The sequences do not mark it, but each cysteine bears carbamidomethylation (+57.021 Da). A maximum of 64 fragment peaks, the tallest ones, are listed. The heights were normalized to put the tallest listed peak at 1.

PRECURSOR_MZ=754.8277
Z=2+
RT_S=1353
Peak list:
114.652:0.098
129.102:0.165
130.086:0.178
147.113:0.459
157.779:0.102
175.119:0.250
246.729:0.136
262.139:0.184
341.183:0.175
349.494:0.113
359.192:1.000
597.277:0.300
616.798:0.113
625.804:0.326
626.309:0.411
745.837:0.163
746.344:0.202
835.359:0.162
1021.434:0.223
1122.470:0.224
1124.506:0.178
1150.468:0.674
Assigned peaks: 147.11 = y1; 262.14 = y2; 359.19 = y3; 597.28 = y10++; 1021.43 = b9; 1150.47 = b10; 129.10 = y1-H2O; 130.09 = y1-NH3; 341.18 = y3-H2O; 1122.47 = a10
Best hit: AEDAREEGYEPDK
Confidence in the match: 90%
Modified residues: none
Calculated mass: 1507.6427 Da
Bond coverage: 5 of 12
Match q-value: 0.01
Source protein: Microtubule-associated protein 1B (Map1b, P14873)
Protein positions: 1023-1035
Taxon: Mus musculus
Residues the ladder does not order: A1-D3, A4-Y9

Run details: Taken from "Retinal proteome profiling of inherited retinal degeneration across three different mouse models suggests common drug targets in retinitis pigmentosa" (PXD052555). Organism: Mus musculus. Frozen retinas ground in liquid nitrogen, lysed in SDC buffer, reduced with TCEP, alkylated with chloroacetamide, digested with Lys-C and trypsin, desalted on C18; label-free DDA LC-MS/MS on Q Exactive, MaxQuant/MaxLFQ quantification. Conditions of this sample: material: retina; genotype: wild type; health: healthy; time: postnatal day 38; setting: dark rearing to postnatal day 28, then cyclic light rearing for 9 days; sex: male. Digestion of the proteins employed trypsin. The mass spectrometer used was Q Exactive, with HCD as the fragmentation method.